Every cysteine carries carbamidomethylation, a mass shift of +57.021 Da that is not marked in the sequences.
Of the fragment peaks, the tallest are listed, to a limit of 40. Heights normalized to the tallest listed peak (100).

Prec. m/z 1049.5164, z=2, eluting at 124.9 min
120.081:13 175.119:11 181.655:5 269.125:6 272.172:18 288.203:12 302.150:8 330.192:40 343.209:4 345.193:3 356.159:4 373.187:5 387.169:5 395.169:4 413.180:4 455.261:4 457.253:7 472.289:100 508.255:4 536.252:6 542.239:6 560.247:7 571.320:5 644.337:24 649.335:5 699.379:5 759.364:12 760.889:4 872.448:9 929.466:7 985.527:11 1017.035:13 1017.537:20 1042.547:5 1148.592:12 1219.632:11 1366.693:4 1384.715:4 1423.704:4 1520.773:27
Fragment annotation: y_1 (175.119), y_2 (288.203), y_4 (472.289), y_6 (644.337), y_7 (759.364), y_8 (872.448), y_9 (985.527), y_10 (1148.592), y_11 (1219.632), y_12 (1366.693), y_14 (1520.773), y_14++ (760.889), y_4-NH3 (455.261), b_7-H2O (560.247), internal PGF (302.150), internal APGF (373.187), internal PGFAY (536.252), internal PGFAYL (649.335), F immonium (120.081)
Suggested sequence: AGFSGSAPGFAYLIDGDPSLR - very strong, 99%
Modified residues: none; Calculated monoisotopic mass: 2097.0167 Da; Precursor error: +0.7 ppm; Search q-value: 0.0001; Protein: Carboxyltransferase domain-containing protein (Rv0264c, P95221); Position in protein: 124-144; Organism: Mycobacterium tuberculosis; Measured neutral mass: 2097.018 Da; Order not fixed by the main ion series: A1-A7, P8-G9, G16-D17, P18-S19

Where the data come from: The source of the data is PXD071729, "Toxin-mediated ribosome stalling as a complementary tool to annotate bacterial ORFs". Sample origin: Mycobacterium tuberculosis H37Rv. Cleavage enzyme: trypsin. Source instrument: Orbitrap Eclipse.